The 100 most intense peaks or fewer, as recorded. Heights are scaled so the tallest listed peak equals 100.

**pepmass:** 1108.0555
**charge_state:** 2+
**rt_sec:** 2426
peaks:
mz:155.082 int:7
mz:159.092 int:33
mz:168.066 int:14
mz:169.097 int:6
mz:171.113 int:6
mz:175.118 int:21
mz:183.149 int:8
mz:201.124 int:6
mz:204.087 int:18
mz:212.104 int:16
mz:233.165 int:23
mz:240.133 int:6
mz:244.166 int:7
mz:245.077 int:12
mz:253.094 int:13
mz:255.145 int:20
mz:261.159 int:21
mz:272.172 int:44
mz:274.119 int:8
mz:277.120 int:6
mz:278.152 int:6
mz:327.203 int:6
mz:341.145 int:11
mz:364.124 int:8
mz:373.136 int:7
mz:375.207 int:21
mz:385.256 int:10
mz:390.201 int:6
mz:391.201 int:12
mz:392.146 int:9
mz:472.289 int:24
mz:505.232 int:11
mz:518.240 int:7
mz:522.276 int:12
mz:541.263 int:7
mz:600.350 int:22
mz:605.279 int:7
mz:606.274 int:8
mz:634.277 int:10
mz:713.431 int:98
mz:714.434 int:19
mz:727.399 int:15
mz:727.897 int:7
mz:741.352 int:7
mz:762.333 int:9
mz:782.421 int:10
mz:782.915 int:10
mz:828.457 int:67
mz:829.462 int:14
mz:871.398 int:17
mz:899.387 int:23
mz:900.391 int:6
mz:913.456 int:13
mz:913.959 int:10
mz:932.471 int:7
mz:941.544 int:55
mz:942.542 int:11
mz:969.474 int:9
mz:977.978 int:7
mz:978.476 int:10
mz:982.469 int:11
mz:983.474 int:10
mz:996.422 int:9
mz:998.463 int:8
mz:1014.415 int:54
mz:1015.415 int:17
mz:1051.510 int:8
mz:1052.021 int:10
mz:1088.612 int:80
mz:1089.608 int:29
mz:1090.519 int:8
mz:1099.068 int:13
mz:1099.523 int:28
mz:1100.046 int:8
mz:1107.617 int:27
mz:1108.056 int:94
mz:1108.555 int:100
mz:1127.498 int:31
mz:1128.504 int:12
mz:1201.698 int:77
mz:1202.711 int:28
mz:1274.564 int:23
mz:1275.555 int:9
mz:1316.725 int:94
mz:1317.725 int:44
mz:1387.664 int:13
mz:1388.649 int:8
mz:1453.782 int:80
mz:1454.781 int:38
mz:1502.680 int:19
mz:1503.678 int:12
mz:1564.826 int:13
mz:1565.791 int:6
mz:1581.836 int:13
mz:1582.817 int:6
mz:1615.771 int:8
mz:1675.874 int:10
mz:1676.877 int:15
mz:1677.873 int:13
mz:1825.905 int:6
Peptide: LFEDEQHDLFIDLQSLPR
Certainty: 99%
Could also be: none
Mods: none; Chemical formula: C100H151N25O32; Precursor mass error: +0.3 ppm; Intensity explained: 80%; Bond coverage: 17 of 17; Measured neutral mass: 2214.096 Da; Residues whose order the peaks leave open: none
Peak labels: 1108.555 -> prec²⁺ iso1, 713.431 -> y6, 1108.056 -> prec²⁺, 1316.725 -> y11, 1453.782 -> y12, 1088.612 -> y9, 1201.698 -> y10, 828.457 -> y7, 941.544 -> y8, 1014.415 -> b8, 1317.725 -> y11 iso1, 272.172 -> y2, 1454.781 -> y12 iso1, 1127.498 -> b9, 1089.608 -> y9 iso1, 1099.523 -> prec-NH3²⁺, 1202.711 -> y10 iso1, 472.289 -> y4, 233.165 -> a2, 1274.564 -> b10, 899.387 -> b7, 600.350 -> y5, 175.118 -> y1, 261.159 -> b2, 255.145 -> y2-NH3, 1502.680 -> b12, 714.434 -> y6 iso1, 871.398 -> a7, 1015.415 -> b8 iso1, 727.399 -> y12²⁺, 829.462 -> y7 iso1, 1564.826 -> y13-NH3, 1099.068 -> prec-H2O²⁺, 1581.836 -> y13, 1387.664 -> b11, 253.094 -> int(HD), 913.456 -> y15²⁺, 245.077 -> int(ED), 1503.678 -> b12 iso1, 1128.504 -> b9 iso1, 942.542 -> y8 iso1, 505.232 -> b4, 913.959 -> y15²⁺ iso1, 978.476 -> y16²⁺ iso1, 782.421 -> y13-H2O²⁺, 385.256 -> y3, 634.277 -> b5, 996.422 -> b8-H2O, 762.333 -> b6, 392.146 -> int(FED), 969.474 -> y16-NH3²⁺, 1051.510 -> y17²⁺, 606.274 -> a5, 1615.771 -> b13, 727.897 -> y12²⁺ iso1, 977.978 -> y16²⁺, 373.136 -> int(DEQ), 390.201 -> b3, 277.120 -> int(FE), 900.391 -> b7 iso1, 1825.905 -> y15, 201.124 -> int(SL)

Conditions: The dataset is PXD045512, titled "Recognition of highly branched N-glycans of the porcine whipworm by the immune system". Species of origin: Trichuris suis. Protein cleavage by trypsin. The peptides were measured on Q Exactive.